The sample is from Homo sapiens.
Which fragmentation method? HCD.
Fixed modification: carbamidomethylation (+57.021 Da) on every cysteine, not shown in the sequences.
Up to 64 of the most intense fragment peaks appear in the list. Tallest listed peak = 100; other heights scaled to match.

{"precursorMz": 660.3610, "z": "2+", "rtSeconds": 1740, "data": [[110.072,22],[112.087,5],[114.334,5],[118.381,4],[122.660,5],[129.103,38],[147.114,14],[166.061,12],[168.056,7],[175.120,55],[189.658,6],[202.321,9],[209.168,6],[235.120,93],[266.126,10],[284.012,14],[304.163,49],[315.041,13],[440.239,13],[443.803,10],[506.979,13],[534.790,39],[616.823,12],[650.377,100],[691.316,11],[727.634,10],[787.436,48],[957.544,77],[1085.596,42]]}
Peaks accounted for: y5 (650.38), b2 (235.12), y8 (957.54), y1 (175.12), y6 (787.44), y9 (1085.60), y9-17(2+) (534.79), immonium H (110.07), y3 (440.24), internal HQ (266.13), immonium R-17 (112.09)
Candidate sequences:
#1 PHQGLHPIHQR [99%]
Chemical formula: C58H90N22O14; Calculated monoisotopic mass: 1318.7007 Da; Mass error: +5.1 ppm; Bond coverage: 6 of 10; Source protein: Spermatogenesis-associated protein 13 (SPATA13, Q96N96); Species: Homo sapiens